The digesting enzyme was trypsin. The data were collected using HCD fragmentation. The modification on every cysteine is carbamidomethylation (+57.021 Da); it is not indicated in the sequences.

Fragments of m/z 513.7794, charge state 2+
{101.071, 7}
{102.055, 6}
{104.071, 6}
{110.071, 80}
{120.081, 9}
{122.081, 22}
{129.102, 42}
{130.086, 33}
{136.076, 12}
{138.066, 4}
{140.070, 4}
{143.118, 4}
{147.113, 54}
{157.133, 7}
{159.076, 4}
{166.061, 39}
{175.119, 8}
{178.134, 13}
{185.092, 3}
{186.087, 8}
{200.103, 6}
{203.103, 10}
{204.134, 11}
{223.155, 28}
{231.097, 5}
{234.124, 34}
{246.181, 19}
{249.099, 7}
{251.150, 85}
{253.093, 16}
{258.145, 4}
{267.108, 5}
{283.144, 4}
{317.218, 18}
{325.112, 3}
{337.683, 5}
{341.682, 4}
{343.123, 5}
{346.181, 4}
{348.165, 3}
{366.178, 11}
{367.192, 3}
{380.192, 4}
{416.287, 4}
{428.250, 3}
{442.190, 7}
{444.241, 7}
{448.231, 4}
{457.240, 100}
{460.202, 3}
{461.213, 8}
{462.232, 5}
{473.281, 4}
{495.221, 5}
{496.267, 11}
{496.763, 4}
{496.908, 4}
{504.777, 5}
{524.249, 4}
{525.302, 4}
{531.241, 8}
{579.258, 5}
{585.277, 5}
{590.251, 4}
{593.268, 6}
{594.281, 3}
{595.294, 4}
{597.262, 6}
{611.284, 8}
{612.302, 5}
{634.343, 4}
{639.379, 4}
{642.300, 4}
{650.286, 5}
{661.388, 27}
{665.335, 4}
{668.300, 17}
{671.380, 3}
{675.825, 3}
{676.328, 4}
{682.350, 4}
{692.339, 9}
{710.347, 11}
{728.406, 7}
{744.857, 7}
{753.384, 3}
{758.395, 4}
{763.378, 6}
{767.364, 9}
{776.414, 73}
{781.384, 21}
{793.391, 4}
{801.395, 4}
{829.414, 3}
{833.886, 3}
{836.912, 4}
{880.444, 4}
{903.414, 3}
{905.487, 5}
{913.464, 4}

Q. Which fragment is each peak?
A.
457.24,y9++
251.15,b2
110.07,Imm-H
776.41,y8
147.11,y1
129.10,y1-H2O
130.09,y1-NH3
223.16,a2
661.39,y7
781.38,b8
246.18,y2
317.22,y3
253.09,int HD
366.18,b3
710.35,b7
692.34,b7-H2O
763.38,b8-H2O
593.27,b6-H2O
504.78,precursor-H2O++
159.08,int GT
524.25,b5
258.15,int SVA
880.44,b9
448.23,y9-H2O++
416.29,y4
682.35,a7
348.17,b3-H2O
753.38,a8

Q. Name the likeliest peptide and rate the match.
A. LHDGTSVAVK (good)

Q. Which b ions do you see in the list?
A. b2, b3, b5, b7, b8 and b9.

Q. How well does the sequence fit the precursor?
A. The theoretical value, m/z 513.7826, yields a relative error of -6.1 ppm.

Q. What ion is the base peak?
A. That's y9++ at m/z 457.240, in other words the last 9 residues (HDGTSVAVK), charge 2+.